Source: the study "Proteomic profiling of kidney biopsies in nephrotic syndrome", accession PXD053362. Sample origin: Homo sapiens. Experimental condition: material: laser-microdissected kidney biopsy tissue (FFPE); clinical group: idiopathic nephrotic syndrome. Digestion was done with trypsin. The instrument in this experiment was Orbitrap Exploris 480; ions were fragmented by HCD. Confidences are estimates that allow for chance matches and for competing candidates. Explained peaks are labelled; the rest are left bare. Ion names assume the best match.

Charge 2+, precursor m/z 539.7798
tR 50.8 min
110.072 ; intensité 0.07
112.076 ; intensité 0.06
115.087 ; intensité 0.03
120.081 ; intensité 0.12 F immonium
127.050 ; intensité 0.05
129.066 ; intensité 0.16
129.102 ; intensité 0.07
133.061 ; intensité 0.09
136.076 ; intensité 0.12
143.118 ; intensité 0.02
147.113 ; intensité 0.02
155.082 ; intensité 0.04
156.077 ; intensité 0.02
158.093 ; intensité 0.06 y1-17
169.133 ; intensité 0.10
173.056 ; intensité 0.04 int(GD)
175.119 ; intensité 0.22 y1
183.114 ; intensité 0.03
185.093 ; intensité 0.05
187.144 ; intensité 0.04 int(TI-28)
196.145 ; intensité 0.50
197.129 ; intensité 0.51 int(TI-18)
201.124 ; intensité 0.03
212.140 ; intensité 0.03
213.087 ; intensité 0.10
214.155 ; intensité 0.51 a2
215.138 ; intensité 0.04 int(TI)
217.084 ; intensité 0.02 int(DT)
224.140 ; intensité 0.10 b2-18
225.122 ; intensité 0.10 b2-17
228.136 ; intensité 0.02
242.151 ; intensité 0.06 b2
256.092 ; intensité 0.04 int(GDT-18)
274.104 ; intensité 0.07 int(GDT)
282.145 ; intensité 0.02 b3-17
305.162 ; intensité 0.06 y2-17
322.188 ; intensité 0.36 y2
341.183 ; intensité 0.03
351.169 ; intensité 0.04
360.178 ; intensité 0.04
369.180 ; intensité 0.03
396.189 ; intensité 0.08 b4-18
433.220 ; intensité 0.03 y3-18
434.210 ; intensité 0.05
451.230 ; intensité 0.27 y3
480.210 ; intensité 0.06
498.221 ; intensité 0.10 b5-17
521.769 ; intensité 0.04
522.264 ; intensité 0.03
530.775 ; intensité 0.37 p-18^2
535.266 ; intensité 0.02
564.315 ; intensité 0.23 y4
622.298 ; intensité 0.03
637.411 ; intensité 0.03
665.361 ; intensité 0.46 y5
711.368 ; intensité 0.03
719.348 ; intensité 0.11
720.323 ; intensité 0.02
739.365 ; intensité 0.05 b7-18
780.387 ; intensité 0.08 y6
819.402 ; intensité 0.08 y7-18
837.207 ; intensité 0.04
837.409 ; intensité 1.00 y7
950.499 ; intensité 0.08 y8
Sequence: QIGDTIEFR, 0.99
Molecular formula: C47H75N13O16; Calculated mass: 1077.5455 Da; Precursor error: -0.4 ppm; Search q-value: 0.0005; Taxon: Homo sapiens; Termini: one end was not made by the enzyme; Stretches of unproven order: none